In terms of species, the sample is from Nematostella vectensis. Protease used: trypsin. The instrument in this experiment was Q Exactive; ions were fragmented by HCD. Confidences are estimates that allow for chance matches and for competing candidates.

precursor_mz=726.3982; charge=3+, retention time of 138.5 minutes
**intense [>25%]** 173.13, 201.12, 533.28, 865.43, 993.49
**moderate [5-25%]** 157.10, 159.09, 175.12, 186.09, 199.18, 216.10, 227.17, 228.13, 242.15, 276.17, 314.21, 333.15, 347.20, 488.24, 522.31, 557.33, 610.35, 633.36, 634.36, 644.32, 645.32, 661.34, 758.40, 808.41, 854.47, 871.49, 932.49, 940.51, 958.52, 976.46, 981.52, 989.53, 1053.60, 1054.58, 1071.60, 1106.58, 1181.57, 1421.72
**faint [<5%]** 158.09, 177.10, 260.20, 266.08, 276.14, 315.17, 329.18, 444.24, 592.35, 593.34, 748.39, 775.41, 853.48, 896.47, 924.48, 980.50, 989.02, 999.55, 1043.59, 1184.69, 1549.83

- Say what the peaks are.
  y1 175.12
y2 276.17
y3 347.20
y4 533.28
y5 661.34
y6 808.41
y7 865.43
y8 993.49
y9 1106.58
y12 1421.72
y13^2 775.41
y16^2 932.49
y17^2 989.02
b2 201.12
b3 314.21
b8 871.49
b9 958.52
b10 1071.60
b11 1184.69
y1-NH3 158.09
y8-NH3 976.46
y8-H2O^2 488.24
b6-H2O 610.35
b8-H2O 853.48
b8-NH3 854.47
b9-H2O 940.51
b10-H2O 1053.60
b10-NH3 1054.58
a2 173.13
internal QG 186.09
internal LL-CO 199.18
internal NT 216.10
internal LL 227.17
internal LN 228.13
internal IQ 242.15
internal FQ 276.14
internal NTV 315.17
internal LNT 329.18
internal QGF 333.15
internal TVKD 444.24
immonium W 159.09

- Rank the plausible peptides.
  - SLLNTVKDSIIQGFQWATR (secure)